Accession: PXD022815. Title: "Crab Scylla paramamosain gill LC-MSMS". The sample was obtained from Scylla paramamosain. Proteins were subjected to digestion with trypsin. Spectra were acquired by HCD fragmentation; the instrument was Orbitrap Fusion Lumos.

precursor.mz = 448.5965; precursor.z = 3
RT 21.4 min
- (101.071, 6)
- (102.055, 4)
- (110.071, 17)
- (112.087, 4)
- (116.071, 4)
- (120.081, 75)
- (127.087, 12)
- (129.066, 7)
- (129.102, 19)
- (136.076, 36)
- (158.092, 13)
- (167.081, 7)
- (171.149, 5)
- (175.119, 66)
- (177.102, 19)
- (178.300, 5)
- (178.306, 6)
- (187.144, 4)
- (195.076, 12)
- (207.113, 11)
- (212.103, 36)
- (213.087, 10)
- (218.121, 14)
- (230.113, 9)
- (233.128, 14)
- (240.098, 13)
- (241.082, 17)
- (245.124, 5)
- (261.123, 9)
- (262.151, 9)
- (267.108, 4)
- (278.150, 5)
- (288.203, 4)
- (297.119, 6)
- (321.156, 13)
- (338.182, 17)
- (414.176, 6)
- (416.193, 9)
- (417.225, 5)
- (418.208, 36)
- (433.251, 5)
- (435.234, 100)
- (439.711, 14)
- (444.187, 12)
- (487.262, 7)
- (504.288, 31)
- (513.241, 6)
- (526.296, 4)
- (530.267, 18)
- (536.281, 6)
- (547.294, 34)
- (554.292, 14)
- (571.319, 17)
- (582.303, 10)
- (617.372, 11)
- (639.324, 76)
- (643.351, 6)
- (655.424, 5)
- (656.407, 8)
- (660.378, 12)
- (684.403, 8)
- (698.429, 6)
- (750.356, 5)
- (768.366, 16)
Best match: KIGASNLLNK(+43.01)SR (confidence 90%)
PTMs: carbamylation on K10
Formula: C56H102N20O18
Backbone bonds with an ion: 6 of 11
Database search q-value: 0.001
Neutral mass: 1342.768 Da
Order not shown by the fragments: K1-N6
Fragment annotation:
- (101.071, 6) "none"
- (102.055, 4) "none"
- (110.071, 17) "none"
- (112.087, 4) "Imm-R-NH3"
- (116.071, 4) "none"
- (120.081, 75) "none"
- (127.087, 12) "none"
- (129.066, 7) "none"
- (129.102, 19) "none"
- (136.076, 36) "none"
- (158.092, 13) "y1-NH3"
- (167.081, 7) "none"
- (171.149, 5) "none"
- (175.119, 66) "y1"
- (177.102, 19) "none"
- (178.300, 5) "none"
- (178.306, 6) "none"
- (187.144, 4) "none"
- (195.076, 12) "none"
- (207.113, 11) "none"
- (212.103, 36) "none"
- (213.087, 10) "none"
- (218.121, 14) "none"
- (230.113, 9) "none"
- (233.128, 14) "none"
- (240.098, 13) "none"
- (241.082, 17) "none"
- (245.124, 5) "y2-NH3"
- (261.123, 9) "none"
- (262.151, 9) "y2"
- (267.108, 4) "none"
- (278.150, 5) "none"
- (288.203, 4) "none"
- (297.119, 6) "none"
- (321.156, 13) "none"
- (338.182, 17) "none"
- (414.176, 6) "none"
- (416.193, 9) "none"
- (417.225, 5) "none"
- (418.208, 36) "none"
- (433.251, 5) "y3"
- (435.234, 100) "none"
- (439.711, 14) "none"
- (444.187, 12) "none"
- (487.262, 7) "none"
- (504.288, 31) "none"
- (513.241, 6) "none"
- (526.296, 4) "none"
- (530.267, 18) "y4-NH3"
- (536.281, 6) "none"
- (547.294, 34) "y4"
- (554.292, 14) "b6-NH3"
- (571.319, 17) "b6"
- (582.303, 10) "none"
- (617.372, 11) "none"
- (639.324, 76) "none"
- (643.351, 6) "y5-NH3"
- (655.424, 5) "none"
- (656.407, 8) "a7"
- (660.378, 12) "y5"
- (684.403, 8) "b7"
- (698.429, 6) "none"
- (750.356, 5) "none"
- (768.366, 16) "none"